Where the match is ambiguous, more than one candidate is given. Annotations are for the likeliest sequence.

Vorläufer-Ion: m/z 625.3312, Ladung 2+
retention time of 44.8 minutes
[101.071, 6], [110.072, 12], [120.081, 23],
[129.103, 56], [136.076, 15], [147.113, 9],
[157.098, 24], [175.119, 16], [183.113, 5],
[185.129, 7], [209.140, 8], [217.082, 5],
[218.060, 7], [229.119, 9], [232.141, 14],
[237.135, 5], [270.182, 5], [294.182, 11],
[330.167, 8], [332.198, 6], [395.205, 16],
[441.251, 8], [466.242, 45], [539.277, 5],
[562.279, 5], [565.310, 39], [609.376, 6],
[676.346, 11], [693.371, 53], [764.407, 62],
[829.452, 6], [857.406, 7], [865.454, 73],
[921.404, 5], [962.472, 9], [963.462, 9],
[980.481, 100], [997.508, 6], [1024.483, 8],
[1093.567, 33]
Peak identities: 101.07 imm(Q); 129.10 a2; 136.08 imm(Y); 157.10 b2; 175.12 y1; 217.08 int(DT); 229.12 int(LD); 232.14 y2; 270.18 b3; 330.17 int(LDT); 395.21 y3; 466.24 y4; 565.31 y5; 676.35 y6-NH3; 693.37 y6; 764.41 y7; 865.45 y8; 962.47 y9-H2O; 963.46 y9-NH3; 980.48 y9; 1093.57 y10
Proposed peptides:
* GVLDTAQVAYGR (high, 99%)
Mods: none
Elemental formula: C54H88N16O18
Monoisotopic mass: 1248.6463 Da
Mass error: +1.3 ppm
Intensity explained: 80%
Measured neutral mass: 1248.648 Da
Cleavage: one end was not made by the enzyme
Stretches of unproven order: G1-V2

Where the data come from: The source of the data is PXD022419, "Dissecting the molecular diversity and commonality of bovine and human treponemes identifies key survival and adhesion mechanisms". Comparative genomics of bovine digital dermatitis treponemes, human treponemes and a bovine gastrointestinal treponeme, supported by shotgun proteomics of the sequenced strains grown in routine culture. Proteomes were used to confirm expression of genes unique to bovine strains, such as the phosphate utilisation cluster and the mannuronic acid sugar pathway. The sample: organism: Treponema phagedenis; material: cell pellet. The proteins were cleaved with trypsin. Acquired on Q Exactive.